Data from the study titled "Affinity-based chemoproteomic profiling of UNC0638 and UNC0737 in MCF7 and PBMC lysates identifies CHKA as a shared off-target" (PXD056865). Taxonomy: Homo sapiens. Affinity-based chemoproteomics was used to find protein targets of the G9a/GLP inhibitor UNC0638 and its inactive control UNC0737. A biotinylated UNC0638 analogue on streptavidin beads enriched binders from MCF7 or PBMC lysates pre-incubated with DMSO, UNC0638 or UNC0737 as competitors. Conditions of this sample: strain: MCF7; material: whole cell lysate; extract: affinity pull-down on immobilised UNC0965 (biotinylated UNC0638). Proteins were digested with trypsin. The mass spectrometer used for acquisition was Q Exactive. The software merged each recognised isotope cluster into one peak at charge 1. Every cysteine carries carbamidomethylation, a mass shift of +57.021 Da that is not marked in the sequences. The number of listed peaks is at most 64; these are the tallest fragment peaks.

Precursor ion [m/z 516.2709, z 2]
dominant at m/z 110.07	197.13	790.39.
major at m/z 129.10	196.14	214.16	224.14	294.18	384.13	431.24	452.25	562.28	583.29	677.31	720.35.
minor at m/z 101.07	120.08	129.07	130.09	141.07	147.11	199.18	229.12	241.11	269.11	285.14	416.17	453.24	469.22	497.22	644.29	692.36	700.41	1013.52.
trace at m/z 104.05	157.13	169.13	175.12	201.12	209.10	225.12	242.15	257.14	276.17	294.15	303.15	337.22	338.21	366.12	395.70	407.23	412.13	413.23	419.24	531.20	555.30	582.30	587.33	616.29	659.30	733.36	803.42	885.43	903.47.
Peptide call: QLLDMHFK
Match confidence: near certain, 99%
Monoisotopic mass: 1030.5270 Da; Precursor mass error: +0.3 ppm; Cleavages seen: 7 of 7; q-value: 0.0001; Protein match: Transcriptional repressor CTCF (CTCF, P49711); Residues: 536-543; Stretches of unproven order: none
Peak annotations:
110.07 imm H
790.39 y6
677.31 y5
294.18 y2
562.28 y4
214.16 a2
452.25 b4-H2O
720.35 b6-H2O
431.24 y3
384.13 internal DMH
129.10 y1-H2O
583.29 b5-H2O
224.14 b2-H2O
120.08 imm F
147.11 y1
269.11 internal MH
130.09 y1-NH3
285.14 internal HF
497.22 internal LDMH
101.07 a1
229.12 internal LD
416.17 internal MHF
241.11 internal MH-CO
242.15 b2
531.20 internal DMHF
903.47 y7
225.12 b2-NH3
276.17 y2-H2O
257.14 internal HF-CO
338.21 b3-NH3
337.22 b3-H2O
201.12 internal LD-CO
413.23 y3-H2O
395.70 y6++
104.05 imm M
659.30 y5-H2O
885.43 b7